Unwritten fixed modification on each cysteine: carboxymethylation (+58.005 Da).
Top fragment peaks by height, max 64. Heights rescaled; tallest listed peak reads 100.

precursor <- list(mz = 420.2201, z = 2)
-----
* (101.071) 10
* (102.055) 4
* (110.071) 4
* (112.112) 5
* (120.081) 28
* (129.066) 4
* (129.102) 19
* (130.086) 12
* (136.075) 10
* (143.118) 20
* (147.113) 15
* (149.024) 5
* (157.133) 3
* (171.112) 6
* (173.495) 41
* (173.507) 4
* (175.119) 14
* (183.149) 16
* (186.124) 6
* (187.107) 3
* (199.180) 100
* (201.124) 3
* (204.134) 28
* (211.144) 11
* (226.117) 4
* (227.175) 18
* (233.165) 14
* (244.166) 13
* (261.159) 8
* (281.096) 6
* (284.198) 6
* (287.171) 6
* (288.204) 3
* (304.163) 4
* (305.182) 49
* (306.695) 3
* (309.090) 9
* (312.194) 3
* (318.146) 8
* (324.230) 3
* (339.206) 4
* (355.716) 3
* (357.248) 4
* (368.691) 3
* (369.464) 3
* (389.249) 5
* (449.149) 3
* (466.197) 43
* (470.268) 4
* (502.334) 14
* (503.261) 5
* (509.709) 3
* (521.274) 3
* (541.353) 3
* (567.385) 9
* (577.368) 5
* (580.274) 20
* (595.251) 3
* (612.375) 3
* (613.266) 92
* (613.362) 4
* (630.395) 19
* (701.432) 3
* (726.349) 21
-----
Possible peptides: {"LLFCTGK": "75%", "LIFCTGK": "20%"}
Assigned peaks (top candidate): 120.08 immonium F | 129.10 y1-H2O+ | 130.09 y1-NH3+ | 147.11 y1+ | 186.12 y2-H2O+ | 187.11 y2-NH3+ | 199.18 a2+ | 204.13 y2+ | 227.18 b2+ | 233.17 int. LF-CO | 261.16 int. LF | 281.10 int. FC-CO | 287.17 y3-H2O+ | 305.18 y3+ | 309.09 int. FC | 466.20 y4+ | 595.25 y5-H2O+ | 613.27 y5+ | 726.35 y6+

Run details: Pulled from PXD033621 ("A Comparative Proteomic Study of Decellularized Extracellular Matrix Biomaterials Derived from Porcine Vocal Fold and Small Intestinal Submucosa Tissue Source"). The sample material stems from Sus scrofa. Digestion of the proteins employed trypsin. MS used: Orbitrap Fusion.